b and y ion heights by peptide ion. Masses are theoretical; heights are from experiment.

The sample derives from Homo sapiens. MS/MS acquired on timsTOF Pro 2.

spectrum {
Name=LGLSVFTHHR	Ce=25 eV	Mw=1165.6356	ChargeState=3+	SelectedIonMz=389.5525
1. 225.122 999 y3++
2. 312.178 61 y2
3. 349.180 567 y5++
4. 398.714 682 y6++
5. 442.230 945 y7++
6. 449.237 486 y3
7. 550.284 830 y4
8. 697.353 493 y5
9. 796.421 331 y6
10. 883.453 459 y7
}

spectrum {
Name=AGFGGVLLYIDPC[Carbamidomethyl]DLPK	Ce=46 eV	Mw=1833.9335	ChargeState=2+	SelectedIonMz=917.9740
1. 489.246 999 b6
2. 602.330 555 b7
3. 715.414 504 b8
4. 729.360 767 y6
5. 844.387 676 y7
6. 878.477 444 b9
7. 957.471 464 y8
8. 1106.588 818 b11
9. 1120.534 484 y9
10. 1233.618 515 y10
}

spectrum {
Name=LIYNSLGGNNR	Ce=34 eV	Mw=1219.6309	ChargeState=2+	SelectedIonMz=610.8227
1. 504.282 586 b4
2. 517.248 571 y5
3. 630.332 999 y6
4. 717.364 571 y7
5. 818.441 436 b8
6. 831.407 330 y8
7. 994.470 488 y9
}

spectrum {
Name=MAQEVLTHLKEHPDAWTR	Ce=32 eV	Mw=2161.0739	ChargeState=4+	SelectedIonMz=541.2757
1. 373.185 627 y6++
2. 462.246 536 y3
3. 506.236 363 y8++
4. 533.283 386 y4
5. 570.283 459 y9++
6. 626.825 245 y10++
7. 648.310 191 y5
8. 695.355 509 y11++
9. 745.363 999 y6
10. 745.879 549 y12++
11. 802.421 422 y13++
12. 815.406 286 b14++
13. 851.955 440 y14++
14. 882.422 291 y7
15. 916.476 536 y15++
16. 1011.464 241 y8
17. 1139.559 159 y9
}

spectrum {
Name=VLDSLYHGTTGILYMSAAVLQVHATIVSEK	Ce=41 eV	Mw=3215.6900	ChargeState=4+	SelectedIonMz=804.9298
1. 328.187 321 b3
2. 363.187 302 y3
3. 415.219 396 b4
4. 442.745 509 y8++
5. 443.227 148 b8++
6. 462.256 262 y4
7. 493.751 618 b9++
8. 544.275 643 b10++
9. 572.785 336 b11++
10. 575.340 218 y5
11. 612.851 450 y11++
12. 629.327 504 b12++
13. 662.385 321 y12++
14. 676.388 311 y6
15. 685.869 727 b13++
16. 697.904 737 y13++
17. 733.422 999 y14++
18. 747.425 361 y7
19. 776.938 836 y15++
20. 828.425 252 b7
21. 832.921 341 b15++
22. 842.459 450 y16++
23. 876.437 529 b16++
24. 884.484 717 y8
25. 885.446 351 b8
26. 911.956 242 b17++
27. 923.990 495 y17++
28. 947.474 208 b18++
29. 980.532 336 y18++
30. 983.552 321 y9
31. 986.494 282 b9
32. 1053.551 193 b20++
33. 1087.542 158 b10
34. 1111.611 228 y10
35. 1144.563 643 b11
36. 1224.695 425 y11
37. 1257.647 351 b12
38. 1323.763 163 y12
39. 1370.731 386 b13
40. 1394.800 218 y13
41. 1465.837 208 y14
42. 1533.795 193 b14
43. 1535.800 297 b29++
}